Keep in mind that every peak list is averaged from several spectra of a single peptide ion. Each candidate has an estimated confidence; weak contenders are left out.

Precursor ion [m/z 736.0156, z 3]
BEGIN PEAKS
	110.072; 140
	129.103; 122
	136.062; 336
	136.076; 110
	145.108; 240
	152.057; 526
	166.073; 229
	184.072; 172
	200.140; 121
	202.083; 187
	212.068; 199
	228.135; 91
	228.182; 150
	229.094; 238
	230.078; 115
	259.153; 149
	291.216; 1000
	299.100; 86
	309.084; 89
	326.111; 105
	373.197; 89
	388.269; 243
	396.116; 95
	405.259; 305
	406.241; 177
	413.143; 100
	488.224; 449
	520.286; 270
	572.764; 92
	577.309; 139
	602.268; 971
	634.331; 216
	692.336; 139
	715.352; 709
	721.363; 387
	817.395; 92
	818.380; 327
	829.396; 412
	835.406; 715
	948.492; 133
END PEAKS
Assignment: (+144.10)-NNDNINSNNNINSNNDK(+144.10), probability 0.99
Formula: C80[13C]6H140N30[15N]2O36; Theoretical neutral mass: 2205.0250 Da; Backbone bonds with an ion: 13 of 16; Order taken from the database: S7-N10
Labelled peaks: {"y(1) +K(+144.10)": 291.216, "y(2) +D": 406.241, "y(3) +N": 520.286, "y(4) +N": 634.331, "y(5) +S": 721.363, "y(6) +N": 835.406, "y(7) +I": 948.492, "b(1) +(+144.10)-N": 259.153, "b(2) +N": 373.197, "b(3) +D": 488.224, "b(4) +N": 602.268, "b(5) +I": 715.352, "b(6) +N": 829.396, "y(6)-H2O": 817.395, "y(6)-NH3": 818.380, "internal NS-H2O": 184.072, "internal NI-CO": 200.140, "internal NS": 202.083, "internal NI": 228.135, "internal NN": 229.094, "internal ND": 230.078, "intact tag": 145.108}

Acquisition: The sample comes from Plasmodium falciparum. The method of fragmentation was HCD.